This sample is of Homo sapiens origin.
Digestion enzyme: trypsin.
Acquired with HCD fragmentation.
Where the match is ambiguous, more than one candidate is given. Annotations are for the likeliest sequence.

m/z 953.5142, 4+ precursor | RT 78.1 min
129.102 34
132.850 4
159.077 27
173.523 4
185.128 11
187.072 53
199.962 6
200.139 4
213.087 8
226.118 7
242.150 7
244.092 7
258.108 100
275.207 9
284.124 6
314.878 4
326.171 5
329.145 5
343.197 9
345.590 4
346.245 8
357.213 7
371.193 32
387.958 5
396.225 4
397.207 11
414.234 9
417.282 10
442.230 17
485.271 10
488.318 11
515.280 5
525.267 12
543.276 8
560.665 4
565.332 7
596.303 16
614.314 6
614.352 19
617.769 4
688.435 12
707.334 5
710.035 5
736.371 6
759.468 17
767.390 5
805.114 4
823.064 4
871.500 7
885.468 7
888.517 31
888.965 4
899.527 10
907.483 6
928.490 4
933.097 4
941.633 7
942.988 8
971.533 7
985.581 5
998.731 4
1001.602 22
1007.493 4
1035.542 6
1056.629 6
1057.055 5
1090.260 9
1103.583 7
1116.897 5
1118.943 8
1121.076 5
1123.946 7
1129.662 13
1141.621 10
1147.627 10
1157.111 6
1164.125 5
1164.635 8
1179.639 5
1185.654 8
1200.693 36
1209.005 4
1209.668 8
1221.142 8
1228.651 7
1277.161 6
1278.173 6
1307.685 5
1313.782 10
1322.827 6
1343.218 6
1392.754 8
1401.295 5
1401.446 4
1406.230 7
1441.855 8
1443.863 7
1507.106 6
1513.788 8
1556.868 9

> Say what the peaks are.
y2 +KK at 275.207 | y3 +A at 346.245 | y4 +A at 417.282 | y5 +A at 488.318 | y7 +SL at 688.435 | y8 +A at 759.468 | y9 +E at 888.517 | y10 +L at 1001.602 | y11 +Q at 1129.662 | y11^2 at 565.332 | y12 +A at 1200.693 | y13 +I at 1313.782 | y15 +DQ at 1556.868 | y17^2 +LK at 899.527 | y22^2 at 1164.125 | y23^2 +E at 1228.651 | y26^2 +KSL at 1392.754 | y27^3 +K at 971.533 | y31^3 at 1090.260 | y32^3 +T at 1123.946 | y33^3 +A at 1147.627 | y35^3 +AL at 1209.005 | b2 +DA at 187.072 | b3 +A at 258.108 | b4 +L at 371.193 | b5 +A at 442.230 | b6 +T at 543.276 | b7 +A at 614.314 | b18^2 at 885.468 | b20^2 +ED at 1007.493 | y1-18 at 129.102 | b6-18 at 525.267 | b7-18 at 596.303 | a2 at 159.077 | a4 at 343.197 | a5 at 414.234 | a6 at 515.280 | int. AL at 185.128 | int. AK at 200.139 | int. QI at 242.150 | int. DQ at 244.092 | int. DLK at 357.213 | int. LKDQ at 485.271 | y22^2 13C at 1164.635

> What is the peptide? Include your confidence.
DAALATALGDKKSLEGDLEDLKDQIAQLEASLAAAKK
Probability correct: 99%
Alternatives: none close

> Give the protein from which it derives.
Lamin-B1 (LMNB1, P20700), residues 146 to 182.

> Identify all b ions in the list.
b2, b3, b4, b5, b6, b7, b18 and b20.